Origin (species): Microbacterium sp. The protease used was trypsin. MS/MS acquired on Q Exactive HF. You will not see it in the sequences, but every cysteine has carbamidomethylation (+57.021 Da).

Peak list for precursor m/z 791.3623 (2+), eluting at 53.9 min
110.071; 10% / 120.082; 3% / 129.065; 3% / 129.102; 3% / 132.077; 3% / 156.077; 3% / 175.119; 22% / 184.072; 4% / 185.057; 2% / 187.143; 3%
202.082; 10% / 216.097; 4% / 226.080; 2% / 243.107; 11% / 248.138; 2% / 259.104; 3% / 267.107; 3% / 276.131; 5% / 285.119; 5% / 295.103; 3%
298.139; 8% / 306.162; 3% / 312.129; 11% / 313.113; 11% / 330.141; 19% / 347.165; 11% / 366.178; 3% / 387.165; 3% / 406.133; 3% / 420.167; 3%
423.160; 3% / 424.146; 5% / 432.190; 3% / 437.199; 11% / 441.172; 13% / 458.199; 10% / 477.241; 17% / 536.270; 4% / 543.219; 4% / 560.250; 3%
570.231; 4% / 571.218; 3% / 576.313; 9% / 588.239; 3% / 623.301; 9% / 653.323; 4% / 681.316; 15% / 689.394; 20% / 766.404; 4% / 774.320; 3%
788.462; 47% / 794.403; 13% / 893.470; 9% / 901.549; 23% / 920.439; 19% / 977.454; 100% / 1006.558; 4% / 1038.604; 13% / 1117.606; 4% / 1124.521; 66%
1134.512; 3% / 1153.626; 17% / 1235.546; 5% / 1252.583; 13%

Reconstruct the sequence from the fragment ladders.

Precursor m/z 791.3623 at 2+ works out to 1580.710 Da neutral mass.

Reading the y ions from the C-terminus, with water plus a proton (19.018) as the start:
y1 175.119: +156.101 = R
y2 306.162: +131.043 = M
y3 437.199: +131.037 = M
y4 536.270: +99.071 = V
y5 623.301: +87.031 = S
y 920.439: +297.138 = residues not identified by this step
y 977.454: +57.015 = G
y 1124.521: +147.067 = F
y 1252.583: +128.062 = Q
The last y ion falls 329.13 short of MH+, which corresponds to residues not identified by this step

The b series goes from the N-terminus, and its starting value is a proton (1.007):
b 129.065: +128.058 = a gap consistent with Q, or A + G
b 216.097: +87.032 = S
b 330.141: +114.044 = N
b 458.199: +128.058 = Q

Combined: <gap 128.058>SNQFG<gap 297.138>SVMMR. These steps give only the mass of each gap.

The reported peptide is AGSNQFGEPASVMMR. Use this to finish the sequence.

AG accounts for the 128.058 gap (calc. 128.059).
EPA accounts for the 297.138 gap (calc. 297.132).
The whole peptide comes to 1580.708 Da, against 1580.710 measured.

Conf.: 0.99
Annotation:
y9: 977.454
y10: 1124.521
y1: 175.119
y8: 920.439
b4: 330.141
b5-NH3: 441.172
y11: 1252.583
y3: 437.199
internal-NQ: 243.107
b4-NH3: 313.113
b4-H2O: 312.129
b5: 458.199
internal-SN: 202.082
y5: 623.301
internal-EPA: 298.139
y11-NH3: 1235.546
b3: 216.097
y4: 536.270
internal-SN-H2O: 184.072
y2: 306.162
b2: 129.065
internal-GSNQ: 387.165
y3-NH3: 420.167
b6-NH3: 588.239
internal-GSN: 259.104
imm F: 120.082
Probably mixed in: VSEIDHIVLVGGSTR/2 at m/z 791.43, with y5 477.241, y6 576.313, b6 681.316, y7 689.394, y8 788.462, b7 794.403, b8 893.470, y9 901.549, b9 1006.558, y10 1038.604, y11 1153.626